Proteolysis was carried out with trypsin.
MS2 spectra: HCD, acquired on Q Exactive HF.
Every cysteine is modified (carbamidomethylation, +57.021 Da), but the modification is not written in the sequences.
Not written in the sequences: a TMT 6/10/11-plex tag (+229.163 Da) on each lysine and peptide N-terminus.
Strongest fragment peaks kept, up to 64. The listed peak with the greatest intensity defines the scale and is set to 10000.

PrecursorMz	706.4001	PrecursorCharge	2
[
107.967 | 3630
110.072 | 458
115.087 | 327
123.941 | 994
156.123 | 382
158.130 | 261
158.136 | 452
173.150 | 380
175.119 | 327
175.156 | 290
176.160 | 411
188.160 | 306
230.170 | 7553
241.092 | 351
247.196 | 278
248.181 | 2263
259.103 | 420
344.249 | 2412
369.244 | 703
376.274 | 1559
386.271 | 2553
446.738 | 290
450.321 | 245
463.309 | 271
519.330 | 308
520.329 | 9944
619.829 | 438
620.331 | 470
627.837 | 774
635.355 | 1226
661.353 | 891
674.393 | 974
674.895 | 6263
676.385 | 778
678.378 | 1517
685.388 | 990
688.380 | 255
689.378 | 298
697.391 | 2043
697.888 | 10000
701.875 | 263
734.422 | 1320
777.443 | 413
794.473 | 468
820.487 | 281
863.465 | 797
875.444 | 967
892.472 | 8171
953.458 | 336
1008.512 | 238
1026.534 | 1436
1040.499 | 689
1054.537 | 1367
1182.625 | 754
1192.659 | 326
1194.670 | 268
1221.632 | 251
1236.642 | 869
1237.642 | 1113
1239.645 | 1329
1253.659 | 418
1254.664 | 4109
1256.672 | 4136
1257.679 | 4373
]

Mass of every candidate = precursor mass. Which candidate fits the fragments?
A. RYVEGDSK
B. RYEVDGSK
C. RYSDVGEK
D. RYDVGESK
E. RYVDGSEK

B, i.e. RYEVDGSK.

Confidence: very strong, 99%
Annotated peaks: 230.170 -> tag ion, 376.274 -> y1, 386.271 -> b1, 446.738 -> b5^2+, 463.309 -> y2, 520.329 -> y3, 635.355 -> y4, 661.353 -> b3-NH3, 678.378 -> b3, 697.391 -> precursor-H2O^2+, 697.888 -> precursor-NH3^2+, 734.422 -> y5, 777.443 -> b4, 863.465 -> y6, 875.444 -> b5-NH3, 892.472 -> b5, 1008.512 -> y7-H2O, 1026.534 -> y7